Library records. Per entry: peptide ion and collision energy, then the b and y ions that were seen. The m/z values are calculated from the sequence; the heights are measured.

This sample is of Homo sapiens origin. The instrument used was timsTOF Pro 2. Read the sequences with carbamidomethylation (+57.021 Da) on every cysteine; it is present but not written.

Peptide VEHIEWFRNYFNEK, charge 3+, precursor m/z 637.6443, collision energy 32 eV
229.118	57	b2
240.134	68	b4++
366.177	100	b3
390.198	5	y3
479.261	26	b4
549.280	46	b8++
559.275	63	y8++
606.301	84	b9++
608.304	34	b5
652.315	17	y9++
687.833	47	b10++
700.330	24	y5
716.836	83	y10++
761.367	41	b11++
773.378	70	y11++
794.383	42	b6
814.373	61	y6
818.389	77	b12++
841.907	78	y12++
882.910	67	b13++
906.429	45	y13++
970.474	41	y7
1211.596	10	b9
1303.622	25	y9
1374.659	27	b10

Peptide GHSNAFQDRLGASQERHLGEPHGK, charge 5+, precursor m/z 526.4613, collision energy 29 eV
195.088	13	b2
282.120	44	b3
341.193	38	y3
369.201	20	y7++
396.163	34	b4
438.246	100	y4
467.200	30	b5
567.289	34	y5
580.302	14	y10++
614.268	35	b6
624.310	29	y6
644.331	74	y11++
671.318	31	b13++
687.847	58	y12++
742.327	39	b7
857.354	39	b8
877.919	46	b16++

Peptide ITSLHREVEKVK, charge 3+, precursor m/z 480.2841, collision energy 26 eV
215.139	17	b2
246.181	25	y2
374.276	25	y3
419.233	30	b7++
444.269	21	y7++
468.767	23	b8++
503.319	14	y4
512.799	23	y8++
533.288	2	b9++
569.341	50	y9++
597.336	31	b10++
602.387	18	y5
612.857	100	y10++
646.870	30	b11++
663.380	91	y11++
731.430	17	y6
887.531	13	y7
1024.590	22	y8
1065.569	19	b9

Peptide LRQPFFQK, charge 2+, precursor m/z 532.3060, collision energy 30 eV
270.192	32	b2
275.171	30	y2
398.251	67	b3
422.240	19	y3
495.304	39	b4
569.308	21	y4
642.372	76	b5
666.361	37	y5
789.441	100	b6
794.420	24	y6
917.499	53	b7
950.521	13	y7

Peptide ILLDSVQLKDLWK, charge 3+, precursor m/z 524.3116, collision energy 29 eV
333.192	32	y2
446.276	43	y3
465.774	75	y7++
558.824	100	y9++
561.303	52	y4
563.329	42	b10++
616.338	45	y10++
672.880	77	y11++
689.398	34	y5
729.422	97	y12++
769.445	45	b7
802.482	40	y6
930.541	68	y7
1029.609	6	y8
1116.641	24	y9
1125.651	32	b10
1231.668	64	y10
1238.735	29	b11

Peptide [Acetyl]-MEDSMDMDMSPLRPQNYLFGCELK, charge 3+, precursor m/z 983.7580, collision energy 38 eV
303.101	45	b2
389.239	40	y3
418.128	42	b3
505.160	41	b4
606.292	47	y5
636.200	62	b5
684.834	53	y11++
751.227	47	b6
753.360	29	y6
762.885	58	y12++
791.306	27	b13++
866.444	34	y7
867.953	100	y14++
882.268	15	b7
911.469	51	y15++
976.990	51	y16++
997.295	29	b8
1029.507	24	y8
1034.503	36	y17++
1042.415	42	b17++
1100.023	51	y18++
1128.335	25	b9
1143.550	29	y9
1157.537	55	y19++
1215.367	38	b10
1223.057	40	y20++
1266.573	30	y21++
1324.087	39	y22++
1368.662	36	y11
1388.608	26	y23++
1581.605	30	b13

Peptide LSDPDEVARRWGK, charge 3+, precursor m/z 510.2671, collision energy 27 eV
316.150	15	b3
501.286	25	y8++
558.799	23	y9++
607.325	100	y10++
664.839	24	y11++
708.355	29	y12++

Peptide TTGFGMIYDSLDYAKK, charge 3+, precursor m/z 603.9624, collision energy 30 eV
260.124	53	b3
312.671	70	y5++
464.214	49	b5
509.308	56	y4
551.774	40	y9++
595.254	43	b6
608.316	100	y10++
624.335	40	y5
702.347	47	y12++
708.339	33	b7
775.882	62	y13++
804.392	95	y14++
824.451	32	y7
854.916	18	y15++
939.478	32	y8
1102.542	55	y9
1215.626	15	y10
1346.666	29	y11
1403.688	25	y12

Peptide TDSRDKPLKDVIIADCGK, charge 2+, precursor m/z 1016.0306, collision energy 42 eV
364.165	84	y3
460.215	100	b4
550.229	87	y5
663.313	40	y6
776.397	30	y7
1156.596	87	b10
1328.724	65	y12
1368.748	23	b12
1481.832	49	b13

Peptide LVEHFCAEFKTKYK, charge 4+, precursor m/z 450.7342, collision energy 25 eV
407.745	90	y6++
438.271	41	y3
539.319	90	y4
587.800	100	y9++
661.334	54	y10++
667.414	44	y5
729.864	85	y11++
786.360	47	b6
794.385	64	y12++
814.482	60	y6
857.397	42	b7
943.525	57	y7
1174.593	58	y9

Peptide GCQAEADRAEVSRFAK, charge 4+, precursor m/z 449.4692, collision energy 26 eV
354.214	47	y6++
365.218	71	y3
418.735	100	y7++
454.253	80	y8++
532.304	91	y9++
589.817	73	y10++
608.352	34	y5
625.336	70	y11++
689.857	50	y12++
707.420	61	y6
725.376	85	y13++
907.500	56	y8